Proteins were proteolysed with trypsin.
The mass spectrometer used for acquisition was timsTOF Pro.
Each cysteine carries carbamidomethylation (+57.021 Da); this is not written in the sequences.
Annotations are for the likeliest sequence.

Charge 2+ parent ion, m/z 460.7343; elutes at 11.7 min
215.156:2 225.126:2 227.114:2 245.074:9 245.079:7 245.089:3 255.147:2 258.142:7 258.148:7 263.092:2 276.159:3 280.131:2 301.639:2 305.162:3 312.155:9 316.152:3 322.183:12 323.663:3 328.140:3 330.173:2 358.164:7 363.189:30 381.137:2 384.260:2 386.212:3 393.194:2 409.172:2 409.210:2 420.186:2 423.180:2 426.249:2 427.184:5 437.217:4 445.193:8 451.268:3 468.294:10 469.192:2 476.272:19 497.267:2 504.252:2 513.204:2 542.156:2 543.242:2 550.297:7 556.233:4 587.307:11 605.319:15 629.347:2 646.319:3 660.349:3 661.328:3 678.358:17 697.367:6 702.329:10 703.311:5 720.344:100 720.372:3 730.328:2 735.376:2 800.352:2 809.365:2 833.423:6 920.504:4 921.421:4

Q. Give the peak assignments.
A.
mz,ion
245.079,DE internal
258.142,y(2)-H2O
276.159,y(2)
316.152,b(3)
358.164,LDE internal
363.189,y(3)
427.184,b(4)-H2O
445.193,b(4)
476.272,y(4)
587.307,y(5)-H2O
605.319,y(5)
702.329,y(6)-H2O
703.311,y(6)-NH3
720.344,y(6)
833.423,y(7)

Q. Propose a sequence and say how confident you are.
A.
#1 SLDELSEK: confident

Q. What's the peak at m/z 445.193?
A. The m/z 445.193 peak is b(4), meaning the first 4 residues (SLDE), charge 1+.

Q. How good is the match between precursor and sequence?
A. Error +4.6 ppm vs. calculated m/z 460.7322.

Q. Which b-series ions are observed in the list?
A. b3 and b4.

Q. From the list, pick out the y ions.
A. y2, y3, y4, y5, y6 and y7.